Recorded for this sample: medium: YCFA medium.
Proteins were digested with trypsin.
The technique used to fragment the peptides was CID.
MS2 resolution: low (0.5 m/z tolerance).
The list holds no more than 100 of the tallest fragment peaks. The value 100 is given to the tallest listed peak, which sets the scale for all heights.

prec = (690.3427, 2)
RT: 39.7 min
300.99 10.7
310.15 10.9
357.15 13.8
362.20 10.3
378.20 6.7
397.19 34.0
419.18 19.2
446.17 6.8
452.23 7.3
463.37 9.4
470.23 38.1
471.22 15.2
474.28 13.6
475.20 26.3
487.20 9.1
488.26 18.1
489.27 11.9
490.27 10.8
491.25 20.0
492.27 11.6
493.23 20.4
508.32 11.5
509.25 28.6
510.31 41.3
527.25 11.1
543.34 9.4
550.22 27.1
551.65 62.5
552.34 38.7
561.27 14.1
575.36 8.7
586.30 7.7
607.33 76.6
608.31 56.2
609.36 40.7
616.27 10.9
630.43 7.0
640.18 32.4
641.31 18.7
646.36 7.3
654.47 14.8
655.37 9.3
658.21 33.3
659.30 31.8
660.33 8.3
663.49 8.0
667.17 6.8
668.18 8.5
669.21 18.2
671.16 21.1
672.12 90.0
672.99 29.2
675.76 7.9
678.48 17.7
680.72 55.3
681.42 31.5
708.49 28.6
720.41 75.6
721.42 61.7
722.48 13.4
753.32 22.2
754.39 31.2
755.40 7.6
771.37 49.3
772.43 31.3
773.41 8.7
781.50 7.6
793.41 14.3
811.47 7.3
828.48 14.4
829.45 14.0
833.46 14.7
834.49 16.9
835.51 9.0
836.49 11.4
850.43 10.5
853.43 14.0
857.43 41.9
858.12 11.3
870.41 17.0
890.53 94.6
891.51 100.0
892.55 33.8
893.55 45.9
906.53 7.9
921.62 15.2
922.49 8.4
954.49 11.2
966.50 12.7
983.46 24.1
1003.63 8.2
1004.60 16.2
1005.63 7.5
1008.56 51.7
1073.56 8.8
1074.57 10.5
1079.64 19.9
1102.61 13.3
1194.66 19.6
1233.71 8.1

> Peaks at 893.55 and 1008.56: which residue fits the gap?
The residue matching the gap of 115.01 is aspartate (D), residue mass 115.03.

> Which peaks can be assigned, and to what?
310.15 y2 +YK | 397.19 y3 +S | 510.31 y4 +L | 708.49 y6 +VV | 836.49 y7 +Q | 893.55 y8 +G | 1008.56 y9 +D | 1079.64 y10 +A | 1194.66 y11 +D | 300.99 b3 +AND | 487.20 b5 +AD | 771.37 b8 +GQV | 870.41 b9 +V | 983.46 b10 +L | 1233.71 b12 +SY | 493.23 y4-NH3 | 470.23 b5-NH3 | 753.32 b8-H2O | 853.43 b9-NH3 | 966.50 b10-NH3 | 681.42 prec-H2O^2+ | 471.22 b5-NH3 M+1 | 772.43 b8 M+1

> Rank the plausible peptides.
ANDADGQVVLSYK (prob. 0.99)

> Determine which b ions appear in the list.
b3, b5, b8, b9, b10 and b12.

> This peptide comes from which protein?
Small subunit ribosomal protein S1 (SAMN02745229_03722, A0A1M6EGE7, Butyrivibrio fibrisolvens), residues 79 to 91.